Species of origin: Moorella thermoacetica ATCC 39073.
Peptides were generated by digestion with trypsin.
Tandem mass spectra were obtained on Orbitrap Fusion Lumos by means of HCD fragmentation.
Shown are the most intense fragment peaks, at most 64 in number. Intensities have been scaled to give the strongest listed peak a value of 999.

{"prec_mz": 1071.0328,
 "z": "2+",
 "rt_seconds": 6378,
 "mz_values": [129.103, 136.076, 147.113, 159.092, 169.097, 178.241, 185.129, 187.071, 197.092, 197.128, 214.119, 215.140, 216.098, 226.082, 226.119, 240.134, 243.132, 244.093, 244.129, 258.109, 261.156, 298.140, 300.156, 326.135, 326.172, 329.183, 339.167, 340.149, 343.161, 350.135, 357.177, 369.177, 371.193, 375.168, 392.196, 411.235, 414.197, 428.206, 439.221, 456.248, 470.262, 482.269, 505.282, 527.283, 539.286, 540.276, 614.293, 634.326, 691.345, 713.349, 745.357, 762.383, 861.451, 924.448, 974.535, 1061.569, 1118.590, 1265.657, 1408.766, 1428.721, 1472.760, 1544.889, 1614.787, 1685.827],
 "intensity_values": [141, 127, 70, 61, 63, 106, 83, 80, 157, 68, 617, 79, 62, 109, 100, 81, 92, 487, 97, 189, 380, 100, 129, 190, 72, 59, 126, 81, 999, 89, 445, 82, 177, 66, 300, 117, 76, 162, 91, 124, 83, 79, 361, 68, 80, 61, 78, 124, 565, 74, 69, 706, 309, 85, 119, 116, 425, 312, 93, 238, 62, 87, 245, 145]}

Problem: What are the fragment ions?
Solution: 343.161 is b3; 762.383 is y7; 214.119 is b2; 691.345 is y6; 244.093 is internal NE; 357.177 is internal NEL; 1118.590 is y11; 261.156 is y2; 505.282 is y4; 1265.657 is y12; 861.451 is y8; 392.196 is y3; 1614.787 is y15; 1428.721 is y13; 326.135 is b3-NH3; 258.109 is internal AGE; 371.193 is internal ELAG; 197.092 is b2-NH3; 1685.827 is y16; 129.103 is y1-H2O; 300.156 is internal GEL; 136.076 is imm(Y); 339.167 is internal NEL-H2O; 634.326 is y5; 456.248 is b4; 974.535 is y9; 1061.569 is y10; 226.082 is internal NE-H2O; 244.129 is y2-NH3; 243.132 is internal EL; 439.221 is b4-NH3; 350.135 is internal GEY; 185.129 is internal LA; 187.071 is internal GE; 215.140 is internal EL-CO; 713.349 is b7; 147.113 is y1; 745.357 is y7-NH3; 527.283 is b5; 375.168 is y3-NH3; 216.098 is internal NE-CO

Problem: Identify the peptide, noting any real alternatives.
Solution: VNELAGEYFGSLVAGELMNK
Conf.: 0.99

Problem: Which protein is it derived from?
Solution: Aminotransferase (Moth_1785, Q2RHK3), residues 381 to 400 (other genes whose proteins hold it: 2).

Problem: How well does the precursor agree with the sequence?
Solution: Computed m/z 1071.0328, giving 0.0 ppm error.

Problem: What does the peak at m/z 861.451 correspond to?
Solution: The ion y8 accounts for m/z 861.451: the last 8 residues (VAGELMNK), charge 1+.